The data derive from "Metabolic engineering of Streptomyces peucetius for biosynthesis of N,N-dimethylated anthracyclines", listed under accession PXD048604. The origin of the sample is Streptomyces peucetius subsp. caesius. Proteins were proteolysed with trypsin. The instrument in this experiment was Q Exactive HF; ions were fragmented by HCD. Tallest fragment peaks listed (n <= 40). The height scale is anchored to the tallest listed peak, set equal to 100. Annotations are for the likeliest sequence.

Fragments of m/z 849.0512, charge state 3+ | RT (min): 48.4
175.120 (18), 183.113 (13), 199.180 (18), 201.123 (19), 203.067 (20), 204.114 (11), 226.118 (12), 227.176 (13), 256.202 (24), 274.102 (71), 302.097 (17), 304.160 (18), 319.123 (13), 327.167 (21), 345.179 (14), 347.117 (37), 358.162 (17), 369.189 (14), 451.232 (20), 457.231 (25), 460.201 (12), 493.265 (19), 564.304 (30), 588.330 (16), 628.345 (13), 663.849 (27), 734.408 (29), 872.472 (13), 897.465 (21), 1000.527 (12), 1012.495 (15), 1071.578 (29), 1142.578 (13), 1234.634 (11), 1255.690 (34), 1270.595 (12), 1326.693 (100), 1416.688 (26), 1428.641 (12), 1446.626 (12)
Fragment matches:
302.097 → internal-DAD
319.123 → a(2)
347.117 → b(2)
460.201 → b(3)
493.265 → y(5)
564.304 → y(6)
734.408 → y(8)
897.465 → y(9)
1012.495 → y(10)
1270.595 → y(12)
1428.641 → y(14)
Ranking:
1. WC(cam)LIDADKDGTEEDYGLASTGTK: very likely
Elemental formula: C108H165N27O42S
Theoretical neutral mass: 2544.1326 Da
Mass error: -0.3 ppm
Observed mass: 2544.132 Da
Residues the ladder does not order: W1-C2, I4-D9, G10-T11, G16-L17, S19-K23
Likely also present: SDAVPSAAQNAVWGLGR, 2+, precursor 849.93. Ions: y(1) 175.120, b(2) 203.067, b(3) 274.102, y(5) 588.330, y(8) 872.472, y(9) 1000.527, y(13) 1326.693